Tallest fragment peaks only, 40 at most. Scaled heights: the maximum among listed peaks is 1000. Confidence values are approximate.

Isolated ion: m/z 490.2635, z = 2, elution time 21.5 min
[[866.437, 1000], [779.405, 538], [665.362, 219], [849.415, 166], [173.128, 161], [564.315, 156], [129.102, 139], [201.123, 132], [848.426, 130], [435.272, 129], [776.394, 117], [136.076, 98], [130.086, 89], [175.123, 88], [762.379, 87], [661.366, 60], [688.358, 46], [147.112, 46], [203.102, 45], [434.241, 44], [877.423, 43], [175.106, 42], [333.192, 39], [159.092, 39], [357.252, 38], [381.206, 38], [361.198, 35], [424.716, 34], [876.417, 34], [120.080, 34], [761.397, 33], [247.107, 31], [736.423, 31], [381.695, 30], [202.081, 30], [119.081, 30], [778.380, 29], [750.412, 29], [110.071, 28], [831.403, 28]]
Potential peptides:
#1 ISNTEFIR: 99%
Calculated monoisotopic mass: 978.5134 Da; Precursor mass error: -1.0 ppm; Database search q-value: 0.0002; Protein: Trk system potassium uptake protein TrkA (Celly_0645, F0RB78); Species: Cellulophaga lytica; Stretches of unproven order: F6-R8
Fragment ions:
866.437	y7
779.405	y6
665.362	y5
849.415	y7-NH3
173.128	a2
564.315	y4
201.123	b2
848.426	y7-H2O
435.272	y3
762.379	y6-NH3
424.716	y7-H2O++
120.080	imm(F)
761.397	y6-H2O
381.695	y6-NH3++
202.081	internal SN

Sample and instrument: Species in the dataset: Cellulophaga lytica and Pseudosulfitobacter pseudonitzschiae. Conditions of this sample: material: cells from agar colonies; medium: RMAR agar (1.2% agar). Protease used: trypsin. Tandem mass spectra were obtained on Orbitrap Exploris 480 by means of HCD fragmentation.